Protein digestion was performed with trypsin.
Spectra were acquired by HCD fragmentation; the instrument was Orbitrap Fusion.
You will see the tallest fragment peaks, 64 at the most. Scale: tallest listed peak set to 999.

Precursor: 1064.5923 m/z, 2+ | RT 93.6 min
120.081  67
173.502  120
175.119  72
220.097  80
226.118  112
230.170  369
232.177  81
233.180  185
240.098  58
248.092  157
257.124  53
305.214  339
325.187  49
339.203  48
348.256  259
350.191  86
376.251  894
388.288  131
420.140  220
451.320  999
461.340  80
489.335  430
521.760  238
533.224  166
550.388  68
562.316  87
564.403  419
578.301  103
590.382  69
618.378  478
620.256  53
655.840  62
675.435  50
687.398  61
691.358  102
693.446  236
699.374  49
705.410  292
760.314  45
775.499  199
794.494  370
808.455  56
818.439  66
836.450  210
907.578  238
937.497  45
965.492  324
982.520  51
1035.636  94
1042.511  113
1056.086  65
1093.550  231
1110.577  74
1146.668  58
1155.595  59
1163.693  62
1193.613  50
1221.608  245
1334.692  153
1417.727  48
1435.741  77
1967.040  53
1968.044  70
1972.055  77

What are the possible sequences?
1) (tmtpro)-AIESMEQQLTELK(tmtpro) 0.99

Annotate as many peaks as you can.
- int QQ, 257.124
- whole tag, 305.214
- a1, 348.256
- b1, 376.251
- y1, 451.320
- a2, 461.340
- b2, 489.335
- y2, 564.403
- a3, 590.382
- b3, 618.378
- y3-H2O, 675.435
- b4-H2O, 687.398
- y3, 693.446
- b4, 705.410
- y4, 794.494
- a5, 808.455
- b5-H2O, 818.439
- b5, 836.450
- y5, 907.578
- a6, 937.497
- b6, 965.492
- y6, 1035.636
- precursor-NH3^2, 1056.086
- b7, 1093.550
- y7-NH3, 1146.668
- y7, 1163.693
- a8, 1193.613
- b8, 1221.608
- b9, 1334.692
- b10-H2O, 1417.727
- b10, 1435.741

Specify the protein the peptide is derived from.
Nucleoprotein TPR (Tpr, F1MA98), residues 1025 to 1037.

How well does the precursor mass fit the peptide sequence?
Calculated m/z 1064.5944 implies an error of -2.0 ppm.

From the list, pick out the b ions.
b1, b2, b3, b4, b5, b6, b7, b8, b9 and b10.

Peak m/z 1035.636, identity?
You are looking at y6 at m/z 1035.636, which corresponds to the last 6 residues (QLTELK), charge 1+.